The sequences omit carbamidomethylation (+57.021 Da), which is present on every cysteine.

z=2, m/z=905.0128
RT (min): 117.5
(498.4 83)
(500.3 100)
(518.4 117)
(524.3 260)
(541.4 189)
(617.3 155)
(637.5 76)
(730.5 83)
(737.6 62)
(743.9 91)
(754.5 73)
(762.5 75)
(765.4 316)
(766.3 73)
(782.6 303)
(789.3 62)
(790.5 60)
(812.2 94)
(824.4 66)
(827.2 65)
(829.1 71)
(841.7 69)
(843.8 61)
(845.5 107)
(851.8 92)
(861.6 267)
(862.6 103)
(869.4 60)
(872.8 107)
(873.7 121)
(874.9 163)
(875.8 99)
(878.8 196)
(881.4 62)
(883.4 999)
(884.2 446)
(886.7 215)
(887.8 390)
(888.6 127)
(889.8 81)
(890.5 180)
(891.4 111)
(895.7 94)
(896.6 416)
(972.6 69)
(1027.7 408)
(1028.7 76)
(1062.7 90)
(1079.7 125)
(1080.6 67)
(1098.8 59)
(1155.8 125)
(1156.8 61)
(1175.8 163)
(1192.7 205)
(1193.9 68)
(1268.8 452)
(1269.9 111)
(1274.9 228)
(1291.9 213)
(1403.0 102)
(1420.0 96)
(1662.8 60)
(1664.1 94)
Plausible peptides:
#1 (+43.01)-RLLDLGAPSIIVQNEK (prob. 80%)
Measured neutral mass: 1808.011 Da
Assignments: 500.3 is y4-H2O+, 518.4 is y4+, 524.3 is b4-NH3+, 541.4 is b4+, 617.3 is y5+, 637.5 is b5-NH3+, 730.5 is y6+, 754.5 is a7+, 782.6 is b7+, 843.8 is y7+, 861.6 is b8-H2O+, 1027.7 is y9+, 1028.7 is y9+ iso1, 1062.7 is b10-NH3+, 1079.7 is b10+, 1098.8 is y10+, 1155.8 is y11+, 1156.8 is y11+ iso1, 1175.8 is b11-NH3+, 1192.7 is b11+, 1268.8 is y12+, 1269.9 is y12+ iso1, 1274.9 is b12-NH3+, 1291.9 is b12+, 1420.0 is b13+, 1662.8 is b15+

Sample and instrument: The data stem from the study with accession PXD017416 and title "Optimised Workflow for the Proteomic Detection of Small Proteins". The material is from Bacillus subtilis subsp. subtilis str. 168. Experimental condition: strain: 168 trp+; material: cells; extract: Lys-C digest; method: LTQ Orbitrap Elite, CID. The technique used to fragment the peptides was CID. Fragment m/z values are accurate only to about 0.5.